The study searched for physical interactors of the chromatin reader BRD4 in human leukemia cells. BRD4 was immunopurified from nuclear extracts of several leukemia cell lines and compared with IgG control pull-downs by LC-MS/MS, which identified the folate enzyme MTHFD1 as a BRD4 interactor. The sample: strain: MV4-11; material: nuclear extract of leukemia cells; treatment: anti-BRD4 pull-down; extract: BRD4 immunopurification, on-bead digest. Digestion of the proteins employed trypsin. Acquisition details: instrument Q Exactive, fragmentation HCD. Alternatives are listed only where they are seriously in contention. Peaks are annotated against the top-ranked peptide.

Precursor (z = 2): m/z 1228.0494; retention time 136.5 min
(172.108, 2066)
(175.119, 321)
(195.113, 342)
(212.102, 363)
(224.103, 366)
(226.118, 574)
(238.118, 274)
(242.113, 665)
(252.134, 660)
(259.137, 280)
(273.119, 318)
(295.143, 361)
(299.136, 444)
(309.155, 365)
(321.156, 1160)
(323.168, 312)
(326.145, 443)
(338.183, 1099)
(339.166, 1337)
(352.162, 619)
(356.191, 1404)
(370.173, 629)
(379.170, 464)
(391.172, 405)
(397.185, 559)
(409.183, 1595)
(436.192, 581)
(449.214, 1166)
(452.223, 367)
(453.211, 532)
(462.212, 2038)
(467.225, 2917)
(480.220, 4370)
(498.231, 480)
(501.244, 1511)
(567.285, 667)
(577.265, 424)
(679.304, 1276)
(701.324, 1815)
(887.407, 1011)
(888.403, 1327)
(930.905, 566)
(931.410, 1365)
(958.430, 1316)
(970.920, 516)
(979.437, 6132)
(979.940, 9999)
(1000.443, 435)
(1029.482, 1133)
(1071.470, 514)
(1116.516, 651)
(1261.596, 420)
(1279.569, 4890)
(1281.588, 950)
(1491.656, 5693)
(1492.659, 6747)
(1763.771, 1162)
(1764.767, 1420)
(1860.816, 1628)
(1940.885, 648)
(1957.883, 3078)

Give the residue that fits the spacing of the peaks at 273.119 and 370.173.
The step is 97.054; proline (P) has residue mass 97.053 and matches it.

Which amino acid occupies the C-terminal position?
R (arginine).

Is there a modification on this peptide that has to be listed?
No, nothing to report.

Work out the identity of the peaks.
mz,ion
175.119,y1
195.113,internal-PP
212.102,internal-GGP
224.103,internal-PGS-H2O
226.118,internal-QP
242.113,internal-PGS
252.134,internal-PPG
273.119,b4
321.156,y2-NH3
338.183,y2
339.166,internal-PPGS
352.162,b5-H2O
370.173,b5
409.183,b6-H2O
467.225,internal-PPGSQ
480.220,b7-H2O
498.231,b7
501.244,y3
577.265,b8-H2O
701.324,y5
887.407,y6
930.905,y16(2+)
958.430,y7
970.920,y17-NH3(2+)
979.437,y17(2+)
979.940,y17(2+) M+1
1029.482,y8
1116.516,y9
1279.569,y10
1491.656,y12
1492.659,y12 M+1
1763.771,y15
1764.767,y15 M+1
1860.816,y16
1957.883,y17

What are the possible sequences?
  TGGGPGAPPGSQPDYSAAWAEYYR [confident]

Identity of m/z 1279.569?
Peak at m/z 1279.569, assigned y10: the last 10 residues (YSAAWAEYYR), charge 1+.

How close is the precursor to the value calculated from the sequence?
m/z calculated: 1228.0511. Resulting error: -1.4 ppm.

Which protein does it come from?
Far upstream element-binding protein 2 (KHSRP, Q92945), residues 660 to 683.

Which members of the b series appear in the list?
b4, b5 and b7.